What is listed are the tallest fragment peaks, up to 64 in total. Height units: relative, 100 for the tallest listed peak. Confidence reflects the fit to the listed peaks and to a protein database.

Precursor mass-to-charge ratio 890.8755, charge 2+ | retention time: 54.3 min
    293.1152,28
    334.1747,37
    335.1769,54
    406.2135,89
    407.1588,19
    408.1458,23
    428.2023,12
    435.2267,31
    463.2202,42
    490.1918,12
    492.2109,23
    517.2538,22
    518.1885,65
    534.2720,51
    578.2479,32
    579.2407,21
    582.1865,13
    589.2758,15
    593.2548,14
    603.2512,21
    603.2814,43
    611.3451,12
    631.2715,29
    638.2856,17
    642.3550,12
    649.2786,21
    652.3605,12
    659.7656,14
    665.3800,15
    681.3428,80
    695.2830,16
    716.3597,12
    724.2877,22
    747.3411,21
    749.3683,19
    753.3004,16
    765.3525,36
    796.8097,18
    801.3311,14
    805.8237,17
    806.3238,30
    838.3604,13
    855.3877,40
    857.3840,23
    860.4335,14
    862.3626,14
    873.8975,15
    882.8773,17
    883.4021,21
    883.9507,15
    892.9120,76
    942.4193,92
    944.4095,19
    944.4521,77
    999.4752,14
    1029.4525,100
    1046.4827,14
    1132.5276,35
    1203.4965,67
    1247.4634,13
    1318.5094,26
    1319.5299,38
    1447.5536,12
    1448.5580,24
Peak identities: 335.1769 y3; 406.2135 y4; 534.2720 y5; 681.3428 y6; 855.3877 y7; 428.2023 y7^2+; 942.4193 y8; 1029.4525 y9; 1203.4965 y10; 659.7656 y11^2+; 1447.5536 y12; 724.2877 y12^2+; 805.8237 y13^2+; 862.3626 y14^2+; 334.1747 b3; 463.2202 b4; 578.2479 b5; 1247.4634 b10; 838.3604 y7-NH3; 593.2548 y10-H2O^2+; 796.8097 y13-H2O^2+; 435.2267 a4; 293.1152 YE internal; 582.1865 YEDC[Propionamide] internal; 806.3238 y13^2+ isotope
Shortlist: {"GLYEDC[Propionamide]SSC[Propionamide]FQAMGK": "confident, 99%"}
Modified residues: propionamide on C6 and propionamide on C9
Formula: C74H113N19O26S3
Cleavages seen: 12 of 14
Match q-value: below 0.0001
Protein match: Cytokine-like nuclear factor N-PAC (GLYR1, Q49A26)
Location: 408-422
Observed mass: 1779.736 Da

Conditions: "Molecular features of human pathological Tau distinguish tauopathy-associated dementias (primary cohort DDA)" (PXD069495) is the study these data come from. Material from Homo sapiens was analysed. Sample conditions: material: cerebral cortex; clinical group: Alzheimer disease; extract: sarkosyl-insoluble fraction. Proteins were proteolysed with trypsin. Analysis was carried out on timsTOF Pro.